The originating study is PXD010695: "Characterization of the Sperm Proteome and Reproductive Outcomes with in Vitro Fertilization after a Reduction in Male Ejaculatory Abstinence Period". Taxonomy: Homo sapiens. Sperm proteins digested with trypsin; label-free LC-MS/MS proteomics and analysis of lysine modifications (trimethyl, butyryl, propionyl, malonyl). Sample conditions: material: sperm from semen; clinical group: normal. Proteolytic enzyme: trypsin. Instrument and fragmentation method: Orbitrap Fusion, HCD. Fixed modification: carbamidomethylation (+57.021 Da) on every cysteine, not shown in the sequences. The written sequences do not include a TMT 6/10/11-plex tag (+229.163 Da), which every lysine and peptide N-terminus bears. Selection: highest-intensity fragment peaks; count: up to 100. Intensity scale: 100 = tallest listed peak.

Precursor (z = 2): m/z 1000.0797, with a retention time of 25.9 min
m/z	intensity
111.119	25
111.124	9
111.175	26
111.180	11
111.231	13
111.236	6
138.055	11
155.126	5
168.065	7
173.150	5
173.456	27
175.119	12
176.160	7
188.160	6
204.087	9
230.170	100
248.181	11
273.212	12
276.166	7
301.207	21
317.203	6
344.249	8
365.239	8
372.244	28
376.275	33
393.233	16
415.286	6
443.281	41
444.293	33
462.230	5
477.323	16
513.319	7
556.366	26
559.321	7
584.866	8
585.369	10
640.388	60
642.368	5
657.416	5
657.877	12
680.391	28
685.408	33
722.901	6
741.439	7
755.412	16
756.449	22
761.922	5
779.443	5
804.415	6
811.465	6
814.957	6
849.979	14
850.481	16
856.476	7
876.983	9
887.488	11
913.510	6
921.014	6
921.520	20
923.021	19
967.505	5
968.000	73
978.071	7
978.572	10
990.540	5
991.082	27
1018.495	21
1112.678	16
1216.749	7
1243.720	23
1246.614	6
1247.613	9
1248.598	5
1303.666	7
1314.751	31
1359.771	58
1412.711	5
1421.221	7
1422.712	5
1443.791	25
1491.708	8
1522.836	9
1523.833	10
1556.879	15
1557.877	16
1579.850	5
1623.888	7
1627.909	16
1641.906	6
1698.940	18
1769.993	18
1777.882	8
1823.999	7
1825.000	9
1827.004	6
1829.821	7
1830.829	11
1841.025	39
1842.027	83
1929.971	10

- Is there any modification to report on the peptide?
  Negative.

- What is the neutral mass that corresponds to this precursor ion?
  Taking the proton mass 1.00728 off the m/z and then multiplying by 2 gives 1998.145 Da.

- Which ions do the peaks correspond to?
  230.170 tag ion | 273.212 a1 | 301.207 b1 | 344.249 a2 | 372.244 b2 | 376.275 y1 | 415.286 a3 | 443.281 b3 | 477.323 y2 | 556.366 b4 | 640.388 y3 | 657.416 a5 | 657.877 y7^2 | 680.391 b9^2 | 685.408 b5 | 755.412 y4 | 756.449 b6 | 761.922 b10^2 | 849.979 y11^2 | 850.481 y11^2 M+1 | 887.488 b7 | 991.082 parent-H2O^2 | 1112.678 y5 | 1243.720 y6 | 1314.751 y7 | 1359.771 b9 | 1443.791 y8 | 1522.836 b10 | 1523.833 b10 M+1 | 1556.879 y9 | 1557.877 y9 M+1 | 1623.888 b11 | 1627.909 y10 | 1698.940 y11

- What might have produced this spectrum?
  * AAALEAMKDYTK, 99%
Apparently also in the isolation window: YPALHKPENQDIDWGALEGETR, charge 3, m/z 999.86; its peaks: 175.119 y1 | 276.166 y2 | 462.230 y4 | 811.465 b5 | 1018.495 y9 | 1246.614 y11 | 1829.821 y16